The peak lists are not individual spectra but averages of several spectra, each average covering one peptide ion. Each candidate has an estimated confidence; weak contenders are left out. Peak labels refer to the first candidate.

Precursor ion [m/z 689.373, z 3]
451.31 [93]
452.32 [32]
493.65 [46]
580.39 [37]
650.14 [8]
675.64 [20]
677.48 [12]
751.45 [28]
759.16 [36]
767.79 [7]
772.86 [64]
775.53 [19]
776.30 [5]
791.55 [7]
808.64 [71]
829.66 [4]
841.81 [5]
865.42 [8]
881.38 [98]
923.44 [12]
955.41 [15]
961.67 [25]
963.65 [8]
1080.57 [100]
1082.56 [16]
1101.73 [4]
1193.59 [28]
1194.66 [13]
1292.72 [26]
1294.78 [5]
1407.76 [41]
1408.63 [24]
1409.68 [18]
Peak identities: 1080.57 b(7), 451.31 y(1), 808.64 b(12)++, 772.86 b(11)++, 493.65 y(6)++, 1407.76 b(10), 452.32 y(1) isotope, 751.45 b(4), 1193.59 b(8), 1292.72 b(9), 1408.63 b(10) isotope, 1194.66 b(8) isotope, 650.14 y(9)-NH3++, 1101.73 y(7)
Proposed sequence: (itraq8)-GMEELTDIVDHAK(itraq8)
Certainty: 0.99
Could also be: none
Chemical formula: C75[13C]14H148N22[15N]2O29S
Calculated monoisotopic mass: 2065.0975 Da
Matched intensity: 62%
Protein match: NADH dehydrogenase [ubiquinone] 1 alpha subcomplex subunit 6 (At3g12260, Q9LHI0)
Position in protein: 82-94
Order not shown by the fragments: G1-E4, L5-T6

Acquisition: Species of origin: Arabidopsis thaliana. Dissociation method: CID. MS2 resolution: low (0.5 m/z tolerance).